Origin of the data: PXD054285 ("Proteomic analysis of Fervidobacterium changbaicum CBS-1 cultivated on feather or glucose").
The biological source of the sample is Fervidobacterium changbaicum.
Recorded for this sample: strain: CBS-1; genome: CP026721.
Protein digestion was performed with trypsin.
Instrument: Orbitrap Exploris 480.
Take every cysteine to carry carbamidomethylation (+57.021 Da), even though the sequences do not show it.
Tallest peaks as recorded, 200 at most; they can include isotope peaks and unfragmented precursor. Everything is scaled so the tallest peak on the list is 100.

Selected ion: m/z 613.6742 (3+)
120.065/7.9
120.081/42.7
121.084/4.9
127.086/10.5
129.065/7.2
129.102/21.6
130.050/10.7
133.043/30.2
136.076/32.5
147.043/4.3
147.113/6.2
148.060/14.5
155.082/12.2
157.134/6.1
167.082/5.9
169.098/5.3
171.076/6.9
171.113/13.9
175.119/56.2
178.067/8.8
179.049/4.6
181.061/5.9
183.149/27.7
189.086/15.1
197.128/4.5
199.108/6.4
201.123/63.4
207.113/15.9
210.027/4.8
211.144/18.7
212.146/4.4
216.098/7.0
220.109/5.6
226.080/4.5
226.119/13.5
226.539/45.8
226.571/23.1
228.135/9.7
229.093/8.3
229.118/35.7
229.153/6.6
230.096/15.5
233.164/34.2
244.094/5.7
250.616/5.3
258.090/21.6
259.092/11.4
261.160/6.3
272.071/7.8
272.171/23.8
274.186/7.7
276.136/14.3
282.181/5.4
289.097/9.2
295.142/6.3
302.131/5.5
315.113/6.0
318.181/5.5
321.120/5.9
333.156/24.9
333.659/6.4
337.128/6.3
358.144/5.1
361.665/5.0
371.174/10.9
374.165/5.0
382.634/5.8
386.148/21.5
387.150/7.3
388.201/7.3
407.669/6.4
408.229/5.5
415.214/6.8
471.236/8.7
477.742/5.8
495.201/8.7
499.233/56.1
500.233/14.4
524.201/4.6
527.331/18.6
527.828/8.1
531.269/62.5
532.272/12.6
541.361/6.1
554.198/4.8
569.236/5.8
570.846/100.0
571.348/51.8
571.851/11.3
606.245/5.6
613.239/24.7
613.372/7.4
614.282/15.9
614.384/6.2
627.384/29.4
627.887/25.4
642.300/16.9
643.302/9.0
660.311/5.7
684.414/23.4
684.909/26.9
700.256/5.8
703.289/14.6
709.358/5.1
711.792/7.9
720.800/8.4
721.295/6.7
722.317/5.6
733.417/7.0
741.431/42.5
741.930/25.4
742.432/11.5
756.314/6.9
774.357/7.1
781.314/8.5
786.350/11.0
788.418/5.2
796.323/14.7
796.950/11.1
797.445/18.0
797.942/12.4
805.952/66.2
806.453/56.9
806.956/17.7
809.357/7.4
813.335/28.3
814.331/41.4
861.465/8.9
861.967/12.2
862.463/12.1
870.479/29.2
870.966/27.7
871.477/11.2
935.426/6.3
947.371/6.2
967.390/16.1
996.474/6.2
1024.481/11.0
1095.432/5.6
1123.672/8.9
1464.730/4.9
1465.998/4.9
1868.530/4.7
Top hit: VEENNISGTGAILPIRR [99%]
Formula: C78H135N25O26
Monoisotopic mass: 1838.0010 Da
Matched intensity: 36%
Backbone bonds with an ion: 9 of 16
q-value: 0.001
Protein: Uncharacterized protein (CBS1_03155, A0ABX5QQW2)
Residues: 20-36
Organism: Fervidobacterium changbaicum
Precursor neutral mass: 1838.001 Da
Fragment ions: 175.119 y1 +R, 541.361 y4 +PIR, 527.331 y10²⁺, 570.846 y11²⁺ +S, 627.384 y12²⁺ +I, 684.414 y13²⁺ +N, 741.431 y14²⁺ +N, 805.952 y15²⁺ +E, 870.479 y16²⁺ +E, 229.118 b2 +VE, 1123.672 y11-NH3, 796.950 y15-H2O²⁺, 797.445 y15-NH3²⁺, 861.465 y16-H2O²⁺, 861.967 y16-NH3²⁺, 201.123 a2, 216.098 internal GTG, 527.828 y10²⁺ M+1, 571.348 y11²⁺ M+1, 571.851 y11²⁺ M+2, 627.887 y12²⁺ M+1, 741.930 y14²⁺ M+1, 742.432 y14²⁺ M+2, 797.942 y15-NH3²⁺ M+1, 806.453 y15²⁺ M+1, 806.956 y15²⁺ M+2, 862.463 y16-NH3²⁺ M+1